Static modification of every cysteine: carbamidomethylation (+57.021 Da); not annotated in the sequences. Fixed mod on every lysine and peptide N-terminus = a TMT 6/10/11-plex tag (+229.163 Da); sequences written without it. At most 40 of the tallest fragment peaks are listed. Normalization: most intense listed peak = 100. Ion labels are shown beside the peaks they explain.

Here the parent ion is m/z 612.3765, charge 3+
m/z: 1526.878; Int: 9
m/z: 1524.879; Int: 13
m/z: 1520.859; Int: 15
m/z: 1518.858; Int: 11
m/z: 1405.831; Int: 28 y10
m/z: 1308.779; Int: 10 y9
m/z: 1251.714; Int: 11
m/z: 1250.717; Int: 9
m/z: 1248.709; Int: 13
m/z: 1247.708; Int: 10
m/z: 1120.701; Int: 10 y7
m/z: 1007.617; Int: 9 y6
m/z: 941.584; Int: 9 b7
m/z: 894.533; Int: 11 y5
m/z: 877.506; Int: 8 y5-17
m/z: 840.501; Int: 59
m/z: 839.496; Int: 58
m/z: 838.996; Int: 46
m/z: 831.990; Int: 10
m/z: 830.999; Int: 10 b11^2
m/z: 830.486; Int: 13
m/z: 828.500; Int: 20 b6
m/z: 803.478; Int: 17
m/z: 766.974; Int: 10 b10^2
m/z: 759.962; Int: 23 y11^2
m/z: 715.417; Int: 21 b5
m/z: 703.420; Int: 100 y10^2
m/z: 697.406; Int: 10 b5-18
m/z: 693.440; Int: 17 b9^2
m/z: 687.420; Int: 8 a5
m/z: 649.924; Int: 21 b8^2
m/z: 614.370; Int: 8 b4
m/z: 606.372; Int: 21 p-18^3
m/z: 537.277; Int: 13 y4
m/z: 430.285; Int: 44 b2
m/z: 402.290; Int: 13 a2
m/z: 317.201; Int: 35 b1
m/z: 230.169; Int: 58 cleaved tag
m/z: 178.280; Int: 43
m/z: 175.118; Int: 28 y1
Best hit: SLPSTLIKSFQR
Est. probability: 0.99
Lower-ranked matches: n/a
Chemical formula: C78[13C]8H145N19[15N]2O22
Mass error: -0.3 ppm
Cleavages seen: 11 of 11
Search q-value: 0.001
Measured neutral mass: 1834.108 Da

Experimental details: The study covers Canis lupus familiaris and Angiostrongylus vasorum. Recorded for this sample: material: plasma (citrate); health: healthy; tmt channels: Angiostrongylus vasorum ESP-treated and PBS control, 5 dogs each; extract: post-polymer N-terminal peptides (TAILS). Peptides were generated by digestion with trypsin. MS2 spectra: HCD, acquired on Orbitrap Fusion Lumos.